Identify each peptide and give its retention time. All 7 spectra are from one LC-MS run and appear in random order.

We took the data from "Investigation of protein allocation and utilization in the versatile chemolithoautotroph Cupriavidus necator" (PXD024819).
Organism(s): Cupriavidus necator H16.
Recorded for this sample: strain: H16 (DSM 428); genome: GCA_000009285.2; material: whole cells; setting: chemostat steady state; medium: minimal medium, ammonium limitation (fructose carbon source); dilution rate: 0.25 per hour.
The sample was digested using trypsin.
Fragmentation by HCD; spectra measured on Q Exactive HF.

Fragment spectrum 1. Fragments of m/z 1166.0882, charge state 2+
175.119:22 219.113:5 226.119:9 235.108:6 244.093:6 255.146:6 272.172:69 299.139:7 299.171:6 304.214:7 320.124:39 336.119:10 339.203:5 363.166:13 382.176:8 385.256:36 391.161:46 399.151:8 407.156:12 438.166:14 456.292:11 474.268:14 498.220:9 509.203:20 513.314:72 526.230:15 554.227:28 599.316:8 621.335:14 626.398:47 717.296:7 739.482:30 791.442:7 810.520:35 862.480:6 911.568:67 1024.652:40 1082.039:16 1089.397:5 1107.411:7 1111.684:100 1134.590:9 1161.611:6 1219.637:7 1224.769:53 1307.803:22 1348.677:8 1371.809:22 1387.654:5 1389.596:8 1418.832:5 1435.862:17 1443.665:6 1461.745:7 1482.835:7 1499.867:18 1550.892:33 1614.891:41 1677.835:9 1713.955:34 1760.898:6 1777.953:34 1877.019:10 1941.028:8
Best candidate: GDFAYYDQM(+15.99)LSLTALLGALPR (99%)
Peaks accounted for:
175.12,y1+
219.11,int. FA
235.11,int. AY
244.09,int. DQ
255.15,y2-NH3+
272.17,y2+
320.12,b3+
339.20,int. GALP
363.17,a4+
382.18,int. FAY
385.26,y3+
391.16,b4+
407.16,int. YDQ
456.29,y4+
513.31,y5+
526.23,a5+
554.23,b5+
626.40,y6+
739.48,y7+
810.52,y8+
911.57,y9+
1024.65,y10+
1089.40,b9-H2O+
1107.41,b9+
1111.68,y11+
1224.77,y12+
1307.80,y13-CH4SO+
1371.81,y13+
1435.86,y14-CH4SO+
1482.84,y14-NH3+
1499.87,y14+
1550.89,y15-CH4SO+
1614.89,y15+
1713.96,y16-CH4SO+
1777.95,y16+
1877.02,y17-CH4SO+
1941.03,y17+
Elution time: 74.2 minutes

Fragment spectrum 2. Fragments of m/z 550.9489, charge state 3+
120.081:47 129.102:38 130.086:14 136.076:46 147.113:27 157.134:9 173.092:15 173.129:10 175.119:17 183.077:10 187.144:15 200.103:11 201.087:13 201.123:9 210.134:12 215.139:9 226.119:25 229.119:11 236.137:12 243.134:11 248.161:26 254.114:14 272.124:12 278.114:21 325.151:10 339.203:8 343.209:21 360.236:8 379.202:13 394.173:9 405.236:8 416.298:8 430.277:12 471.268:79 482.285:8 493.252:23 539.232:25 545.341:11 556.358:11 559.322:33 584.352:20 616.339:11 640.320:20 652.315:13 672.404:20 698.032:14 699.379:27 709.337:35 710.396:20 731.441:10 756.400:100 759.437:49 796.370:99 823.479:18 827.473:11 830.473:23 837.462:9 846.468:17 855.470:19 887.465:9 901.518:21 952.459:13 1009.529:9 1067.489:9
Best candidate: RSVQIN(+0.98)GVSGLC(+57.02)MTK (99%)
Peaks accounted for:
129.10,y1-H2O+
130.09,y1-NH3+
147.11,y1+
201.12,int. IN(+0.98)-CO
229.12,int. IN(+0.98)
236.14,b4++
248.16,y2+
272.12,int. N(+0.98)GV
343.21,b3+
379.20,y3+
471.27,b4+
539.23,y4+
556.36,a5+
584.35,b5+
652.32,y5+
699.38,b6+
709.34,y6+
756.40,b7+
796.37,y7+
827.47,a8+
837.46,b8-H2O+
855.47,b8+
952.46,y9+
1067.49,y10+
Elution time: 34.4 minutes

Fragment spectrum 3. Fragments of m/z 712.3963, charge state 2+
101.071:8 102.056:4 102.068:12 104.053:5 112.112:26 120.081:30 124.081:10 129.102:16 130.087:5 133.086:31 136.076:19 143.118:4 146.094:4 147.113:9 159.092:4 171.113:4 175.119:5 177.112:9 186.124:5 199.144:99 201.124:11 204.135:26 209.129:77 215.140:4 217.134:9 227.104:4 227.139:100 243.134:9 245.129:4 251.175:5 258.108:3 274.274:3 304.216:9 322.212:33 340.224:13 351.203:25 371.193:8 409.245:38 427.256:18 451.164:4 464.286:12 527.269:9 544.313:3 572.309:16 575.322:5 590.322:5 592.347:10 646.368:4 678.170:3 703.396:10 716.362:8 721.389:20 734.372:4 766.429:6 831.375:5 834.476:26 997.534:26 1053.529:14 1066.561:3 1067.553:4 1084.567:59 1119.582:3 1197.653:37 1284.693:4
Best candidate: (+26.02)-ISLSYLEQLFGK (90%)
Peaks accounted for:
101.07,Imm-Q
102.06,Imm-E
112.11,a1+
120.08,Imm-F
129.10,y1-H2O+
130.09,y1-NH3+
136.08,Imm-Y
147.11,y1+
186.12,y2-H2O+
199.14,a2+
201.12,int. SL
204.14,y2+
209.13,b2-H2O+
215.14,int. LE-CO
227.14,b2+
243.13,int. LE
258.11,int. EQ
322.21,b3-H2O+
340.22,b3+
351.20,y3+
371.19,int. LEQ
409.25,b4-H2O+
427.26,b4+
464.29,y4+
572.31,b5-H2O+
575.32,y5-NH3+
590.32,b5+
592.35,y5+
721.39,y6+
834.48,y7+
997.53,y8+
1066.56,y9-H2O+
1084.57,y9+
1197.65,y10+
1284.69,y11+
Elution time: 85.7 minutes

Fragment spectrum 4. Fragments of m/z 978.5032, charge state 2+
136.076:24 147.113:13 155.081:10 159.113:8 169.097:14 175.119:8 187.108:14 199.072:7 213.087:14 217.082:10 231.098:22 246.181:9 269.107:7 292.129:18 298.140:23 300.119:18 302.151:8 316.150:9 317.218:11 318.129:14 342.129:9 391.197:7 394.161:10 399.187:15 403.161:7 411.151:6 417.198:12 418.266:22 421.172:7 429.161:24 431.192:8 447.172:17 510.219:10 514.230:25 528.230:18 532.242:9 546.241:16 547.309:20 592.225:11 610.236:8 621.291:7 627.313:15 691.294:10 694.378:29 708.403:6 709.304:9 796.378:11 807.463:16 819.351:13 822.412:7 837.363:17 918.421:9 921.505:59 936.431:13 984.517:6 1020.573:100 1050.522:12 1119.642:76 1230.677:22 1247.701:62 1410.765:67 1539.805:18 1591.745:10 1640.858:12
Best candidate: VSETEYQVVNLFETAVK (99%)
Peaks accounted for:
136.08,Imm-Y
147.11,y1+
159.11,a2+
169.10,b2-H2O+
187.11,b2+
199.07,int. SE-H2O
213.09,int. ET-H2O
217.08,int. SE
231.10,int. ET
246.18,y2+
292.13,int. YQ
298.14,b3-H2O+
300.12,int. SET-H2O
316.15,b3+
317.22,y3+
318.13,int. SET
391.20,int. YQV
394.16,int. TEY
399.19,b4-H2O+
403.16,int. EYQ-H2O
417.20,b4+
418.27,y4+
421.17,int. EYQ
447.17,int. SETE
528.23,b5-H2O+
546.24,b5+
547.31,y5+
691.29,b6-H2O+
694.38,y6+
709.30,b6+
807.46,y7+
819.35,b7-H2O+
837.36,b7+
918.42,b8-H2O+
921.51,y8+
936.43,b8+
1020.57,y9+
1119.64,y10+
1230.68,y11-NH3+
1247.70,y11+
1410.77,y12+
1539.81,y13+
1640.86,y14+
Elution time: 60.5 minutes

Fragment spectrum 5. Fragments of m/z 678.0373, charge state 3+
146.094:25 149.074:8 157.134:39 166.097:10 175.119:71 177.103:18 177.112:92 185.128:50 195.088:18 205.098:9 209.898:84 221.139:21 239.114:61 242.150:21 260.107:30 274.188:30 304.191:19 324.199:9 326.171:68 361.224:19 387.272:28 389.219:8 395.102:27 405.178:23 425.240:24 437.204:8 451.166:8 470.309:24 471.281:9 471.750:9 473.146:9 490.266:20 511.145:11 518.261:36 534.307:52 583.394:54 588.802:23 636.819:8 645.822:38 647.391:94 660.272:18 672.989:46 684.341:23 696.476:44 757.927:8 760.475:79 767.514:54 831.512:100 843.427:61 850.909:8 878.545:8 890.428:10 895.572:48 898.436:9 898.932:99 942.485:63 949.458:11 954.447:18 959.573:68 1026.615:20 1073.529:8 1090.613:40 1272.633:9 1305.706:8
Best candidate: IAGFEPLDVMQAILM(+15.99)LVR (99%)
Peaks accounted for:
157.13,a2+
175.12,y1+
177.10,int. GF-CO
185.13,b2+
205.10,int. GF
242.15,b3+
260.11,int. MQ
274.19,y2+
324.20,y5++
326.17,int. PLD
361.22,a4+
387.27,y3+
389.22,b4+
405.18,int. AGFE
425.24,int. PLDV
470.31,y4-CH4SO+
490.27,a5+
518.26,b5+
534.31,y4+
583.39,y5-CH4SO+
647.39,y5+
684.34,int. PLDVMQ
696.48,y6-CH4SO+
757.93,y13++
760.48,y6+
767.51,y7-CH4SO+
831.51,y7+
843.43,b8+
895.57,y8-CH4SO+
959.57,y8+
1026.62,y9-CH4SO+
1073.53,b10+
1090.61,y9+
1272.63,b12+
Elution time: 93.8 minutes

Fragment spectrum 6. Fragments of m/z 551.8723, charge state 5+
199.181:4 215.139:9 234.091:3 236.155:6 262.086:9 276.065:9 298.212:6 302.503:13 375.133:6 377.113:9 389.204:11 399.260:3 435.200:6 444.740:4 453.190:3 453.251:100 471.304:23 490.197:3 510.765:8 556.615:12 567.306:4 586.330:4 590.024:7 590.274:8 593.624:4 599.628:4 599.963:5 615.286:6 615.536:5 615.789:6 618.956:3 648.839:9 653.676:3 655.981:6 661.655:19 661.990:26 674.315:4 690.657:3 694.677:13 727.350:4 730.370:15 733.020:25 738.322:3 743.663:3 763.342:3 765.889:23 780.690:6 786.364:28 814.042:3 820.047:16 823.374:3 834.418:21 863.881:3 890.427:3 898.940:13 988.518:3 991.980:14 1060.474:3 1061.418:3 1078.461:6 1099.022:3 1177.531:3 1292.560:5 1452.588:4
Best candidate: ALLTC(+57.02)DVWEHAYYIDYRN(+0.98)ARPK (95%)
Peaks accounted for:
215.14,int. LT
234.09,int. TC(+57.02)-CO
236.16,y4++
262.09,int. TC(+57.02)
276.07,int. C(+57.02)D
298.21,b3+
302.50,y7+++
375.13,int. C(+57.02)DV
377.11,int. TC(+57.02)D
399.26,b4+
435.20,int. DYR
444.74,y7-NH3++
453.19,int. WEH
453.25,y7++
471.30,y4+
490.20,int. LTC(+57.02)D
510.77,y8++
556.62,y13+++
567.31,y9++
586.33,y5+
599.63,y14+++
599.96,y14+++ M+1
648.84,y10++
661.66,y15+++
661.99,y15+++ M+1
674.32,b6+
694.68,y16+++
730.37,y11++
733.02,y17+++
765.89,y12++
786.36,y18+++
820.05,y19+++
834.42,y13++
890.43,y14-NH3++
898.94,y14++
991.98,y15++
1099.02,y17++
Elution time: 45.0 minutes

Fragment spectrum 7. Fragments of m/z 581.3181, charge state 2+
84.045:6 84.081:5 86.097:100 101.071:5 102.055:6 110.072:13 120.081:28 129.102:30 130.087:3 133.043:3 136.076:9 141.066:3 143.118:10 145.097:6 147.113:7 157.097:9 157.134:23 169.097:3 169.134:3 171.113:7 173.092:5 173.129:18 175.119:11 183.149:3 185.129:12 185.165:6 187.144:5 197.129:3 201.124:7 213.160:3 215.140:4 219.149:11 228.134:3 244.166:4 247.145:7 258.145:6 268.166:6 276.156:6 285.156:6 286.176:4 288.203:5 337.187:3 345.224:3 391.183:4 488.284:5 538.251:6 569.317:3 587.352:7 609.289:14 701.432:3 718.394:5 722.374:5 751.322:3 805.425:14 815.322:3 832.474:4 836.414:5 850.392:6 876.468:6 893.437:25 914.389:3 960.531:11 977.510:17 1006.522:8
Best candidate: AITASMVAELR (99%)
Peaks accounted for:
84.05,Imm-E-H2O
86.10,Imm-L/I
102.06,Imm-E
157.13,a2+
175.12,y1+
185.13,b2+
268.17,b3-H2O+
286.18,b3+
288.20,y2+
488.28,y4+
587.35,y5+
718.39,y6+
805.43,y7+
876.47,y8+
977.51,y9+
Elution time: 42.0 minutes